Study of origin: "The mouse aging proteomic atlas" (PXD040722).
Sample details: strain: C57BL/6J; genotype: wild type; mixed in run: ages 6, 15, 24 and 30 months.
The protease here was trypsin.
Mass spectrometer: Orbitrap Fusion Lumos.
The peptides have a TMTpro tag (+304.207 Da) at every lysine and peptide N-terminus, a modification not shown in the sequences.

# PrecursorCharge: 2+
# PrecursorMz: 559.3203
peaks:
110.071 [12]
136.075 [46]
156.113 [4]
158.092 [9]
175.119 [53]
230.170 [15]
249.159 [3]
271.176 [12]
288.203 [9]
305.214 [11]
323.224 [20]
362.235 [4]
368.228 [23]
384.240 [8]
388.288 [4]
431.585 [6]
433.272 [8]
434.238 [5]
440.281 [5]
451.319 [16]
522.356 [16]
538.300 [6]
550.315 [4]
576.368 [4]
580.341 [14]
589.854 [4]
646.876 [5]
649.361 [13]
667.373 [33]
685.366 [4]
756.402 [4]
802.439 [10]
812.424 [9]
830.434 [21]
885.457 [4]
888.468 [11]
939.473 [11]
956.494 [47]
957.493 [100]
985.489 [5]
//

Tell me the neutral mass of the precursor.
Take the m/z, subtract 1.00728, multiply what remains by 2, and you get 1116.626 Da.

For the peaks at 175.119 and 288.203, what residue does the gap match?
The residue mass of leucine or isoleucine (L/I) is 113.084, which matches the gap of 113.084.

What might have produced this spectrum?
GAFSYLR
Confidence in the match: 0.99

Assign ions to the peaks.
  136.08 Imm-Y
  158.09 y1-NH3
  175.12 y1
  271.18 y2-NH3
  288.20 y2
  305.21 whole tag
  362.24 b1
  433.27 b2
  434.24 y3-NH3
  538.30 y4
  550.32 parent-H2O²⁺
  580.34 b3
  649.36 b4-H2O
  667.37 b4
  685.37 y5
  756.40 y6
  802.44 a5
  812.42 b5-H2O
  830.43 b5

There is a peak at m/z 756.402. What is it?
For m/z 756.402, the assignment is y6: the last 6 residues (AFSYLR), charge 1+.